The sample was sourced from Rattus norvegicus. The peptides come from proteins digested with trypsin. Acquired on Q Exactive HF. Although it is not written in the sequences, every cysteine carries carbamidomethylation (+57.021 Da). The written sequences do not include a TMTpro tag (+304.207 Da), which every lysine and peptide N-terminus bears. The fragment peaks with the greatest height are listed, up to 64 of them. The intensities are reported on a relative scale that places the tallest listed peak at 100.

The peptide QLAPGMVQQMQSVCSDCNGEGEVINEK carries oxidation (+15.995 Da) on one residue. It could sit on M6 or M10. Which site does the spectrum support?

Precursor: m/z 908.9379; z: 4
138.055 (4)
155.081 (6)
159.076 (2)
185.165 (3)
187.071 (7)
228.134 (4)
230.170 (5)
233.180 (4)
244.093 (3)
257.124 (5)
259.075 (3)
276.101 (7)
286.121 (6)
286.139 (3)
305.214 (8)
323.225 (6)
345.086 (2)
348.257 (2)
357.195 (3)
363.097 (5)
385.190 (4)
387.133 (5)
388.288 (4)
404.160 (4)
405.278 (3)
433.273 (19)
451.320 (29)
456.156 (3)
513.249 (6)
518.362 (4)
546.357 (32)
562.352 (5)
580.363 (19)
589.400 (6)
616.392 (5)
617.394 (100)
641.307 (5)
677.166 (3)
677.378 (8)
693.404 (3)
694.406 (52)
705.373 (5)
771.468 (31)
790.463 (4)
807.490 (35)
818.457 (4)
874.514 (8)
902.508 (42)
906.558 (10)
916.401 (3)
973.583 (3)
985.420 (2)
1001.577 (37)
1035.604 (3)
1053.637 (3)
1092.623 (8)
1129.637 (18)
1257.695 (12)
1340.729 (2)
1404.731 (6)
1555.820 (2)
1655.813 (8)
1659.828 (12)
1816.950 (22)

Modified at M10: QLAPGMVQQM(ox)QSVCSDCNGEGEVINEK. b(6) at 902.508, b(7) at 1001.577 and b(8) at 1129.637 can be explained by M10 but not by M6.

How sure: 99%
Fragment assignments: 617.394 [b(3)]; 694.406 [y(3)]; 902.508 [b(6)]; 1001.577 [b(7)]; 807.490 [y(4)]; 546.357 [b(2)]; 771.468 [b(5)]; 451.320 [y(1)]; 433.273 [b(1)]; 580.363 [y(2)]; 1129.637 [b(8)]; 1257.695 [b(9)]; 906.558 [y(5)]; 677.378 [y(3)-NH3]; 874.514 [a(6)]; 1092.623 [y(7)]; 305.214 [intact tag]; 187.071 [int(GE)]; 276.101 [int(QM(ox))]; 1404.731 [b(10)]; 589.400 [a(3)]; 286.121 [int(PGM)]; 155.081 [int(PG)]; 513.249 [int(PGMVQ)]; 363.097 [int(CSD)]; 257.124 [int(QQ)]; 641.307 [int(PGMVQQ)]; 562.352 [y(2)-H2O]; 404.160 [int(QQM(ox))]; 385.190 [int(PGMV)]; 228.134 [int(VQ)]; 790.463 [y(4)-NH3]; 518.362 [a(2)]; 973.583 [a(7)]; 405.278 [a(1)]; 286.139 [int(GEV)]; 244.093 [int(NE)]; 1035.604 [y(6)]; 1340.729 [b(10)-CH4SO]; 1555.820 [b(12)-CH4SO]; 159.076 [int(GE-CO)]; 345.086 [int(CSD-H2O)]